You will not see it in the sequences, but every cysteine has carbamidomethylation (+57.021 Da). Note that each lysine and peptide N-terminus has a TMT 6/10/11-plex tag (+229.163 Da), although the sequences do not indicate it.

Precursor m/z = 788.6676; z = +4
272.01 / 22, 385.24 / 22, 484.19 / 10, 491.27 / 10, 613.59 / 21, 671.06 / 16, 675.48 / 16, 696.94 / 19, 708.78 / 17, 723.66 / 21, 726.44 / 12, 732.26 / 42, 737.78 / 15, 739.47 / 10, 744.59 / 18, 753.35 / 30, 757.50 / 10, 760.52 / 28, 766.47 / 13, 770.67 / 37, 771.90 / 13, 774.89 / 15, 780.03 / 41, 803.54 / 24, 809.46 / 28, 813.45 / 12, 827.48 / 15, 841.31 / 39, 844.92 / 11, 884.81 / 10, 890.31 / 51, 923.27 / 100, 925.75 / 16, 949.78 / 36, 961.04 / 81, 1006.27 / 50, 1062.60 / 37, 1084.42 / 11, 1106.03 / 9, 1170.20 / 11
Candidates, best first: none found
Precursor neutral mass: 3150.641 Da

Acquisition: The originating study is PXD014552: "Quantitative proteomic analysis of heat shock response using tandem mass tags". The biological source of the sample is Saccharomyces cerevisiae. Yeast proteome changes during the heat shock response were quantified with TMT 2-plex labelling to assess the precision of peptide-level quantitation using multinotch MS3. Each labelled mix combines two conditions, was fractionated by basic-pH reversed-phase chromatography, and was analysed as a series of fractions; three such experiments were run. Sample conditions: run type: fraction series; method: TMT 2-plex, multinotch SPS-MS3, Orbitrap Fusion; fraction: super-fraction 8. Expect fragment mass errors of up to 0.5 m/z.